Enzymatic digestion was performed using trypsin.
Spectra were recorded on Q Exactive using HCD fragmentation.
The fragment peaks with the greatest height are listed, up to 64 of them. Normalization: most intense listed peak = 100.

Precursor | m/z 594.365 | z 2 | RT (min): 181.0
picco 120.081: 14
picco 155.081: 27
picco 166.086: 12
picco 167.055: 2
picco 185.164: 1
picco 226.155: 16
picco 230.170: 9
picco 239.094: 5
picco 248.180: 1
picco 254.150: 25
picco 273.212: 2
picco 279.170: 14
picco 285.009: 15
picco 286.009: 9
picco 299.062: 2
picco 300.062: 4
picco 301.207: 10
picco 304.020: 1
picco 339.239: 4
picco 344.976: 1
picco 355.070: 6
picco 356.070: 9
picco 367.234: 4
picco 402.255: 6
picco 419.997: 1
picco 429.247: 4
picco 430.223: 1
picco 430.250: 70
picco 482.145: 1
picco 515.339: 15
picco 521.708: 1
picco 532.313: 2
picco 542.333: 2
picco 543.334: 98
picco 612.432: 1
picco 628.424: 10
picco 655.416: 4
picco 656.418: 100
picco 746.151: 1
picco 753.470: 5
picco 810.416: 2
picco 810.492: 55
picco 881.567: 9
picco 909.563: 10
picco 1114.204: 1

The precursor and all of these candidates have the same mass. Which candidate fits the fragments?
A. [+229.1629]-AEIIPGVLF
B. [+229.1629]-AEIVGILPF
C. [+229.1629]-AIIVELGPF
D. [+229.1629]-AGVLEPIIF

Best fit: A
Ion types: b and y; matched: 10 for A, 4 for B, 2 for C and 4 for D.

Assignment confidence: almost certain, 99%
Assigned peaks:
- y1, 166.086
- y2, 279.170
- y5, 532.313
- b1, 301.207
- b2, 430.250
- b3, 543.334
- b4, 656.418
- b5, 753.470
- b6, 810.492
- b7, 909.563
- a1, 273.212
- a2, 402.255
- a3, 515.339
- a4, 628.424
- a7, 881.567
- int. PG, 155.081
- int. PGV, 254.150
- int. IPGV, 367.234
- imm(F), 120.081
- intact tag, 230.170